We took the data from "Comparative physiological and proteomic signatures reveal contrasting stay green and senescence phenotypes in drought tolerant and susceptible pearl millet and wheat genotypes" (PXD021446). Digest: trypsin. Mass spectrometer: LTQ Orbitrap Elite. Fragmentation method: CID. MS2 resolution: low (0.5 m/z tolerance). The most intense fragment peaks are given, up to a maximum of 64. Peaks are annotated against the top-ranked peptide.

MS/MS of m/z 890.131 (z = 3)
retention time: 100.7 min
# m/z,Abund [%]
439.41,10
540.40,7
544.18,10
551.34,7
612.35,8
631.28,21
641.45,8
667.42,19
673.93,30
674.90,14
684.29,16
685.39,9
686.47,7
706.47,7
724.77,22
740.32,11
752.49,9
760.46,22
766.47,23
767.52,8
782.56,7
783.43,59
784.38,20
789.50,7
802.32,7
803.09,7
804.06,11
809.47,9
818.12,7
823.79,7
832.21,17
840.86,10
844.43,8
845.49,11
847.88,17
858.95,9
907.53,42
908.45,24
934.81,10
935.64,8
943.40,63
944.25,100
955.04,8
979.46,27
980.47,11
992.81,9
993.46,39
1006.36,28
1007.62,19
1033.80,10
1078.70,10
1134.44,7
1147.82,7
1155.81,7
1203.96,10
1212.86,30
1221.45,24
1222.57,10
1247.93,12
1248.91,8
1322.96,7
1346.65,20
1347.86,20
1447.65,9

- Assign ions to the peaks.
  y5 = 544.18, y6 = 631.28, y13++ = 673.93, b6 = 684.29, b6 isotope = 685.39, y14++ = 724.77, y7 = 760.46, b7 = 783.43, b7 isotope = 784.38, b16++ = 832.21, y16++ = 845.49, y8 = 907.53, y8 isotope = 908.45, y18++ = 943.40, b18++ = 955.04, b9 = 979.46, b9 isotope = 980.47, y19++ = 993.46, y9 = 1006.36, y20++ = 1078.70, y11 = 1134.44, b22++ = 1155.81, b11 = 1221.45, b11 isotope = 1222.57, b24++ = 1247.93, y13 = 1346.65, y14 = 1447.65

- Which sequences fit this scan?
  {"MNPLGK[Carbamyl]VPVLETPDGAVFESNAIAR": 0.85}

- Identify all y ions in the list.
  y5, y6, y7, y8, y9, y11, y13, y14, y16, y18, y19 and y20.

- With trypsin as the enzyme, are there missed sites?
  There are none.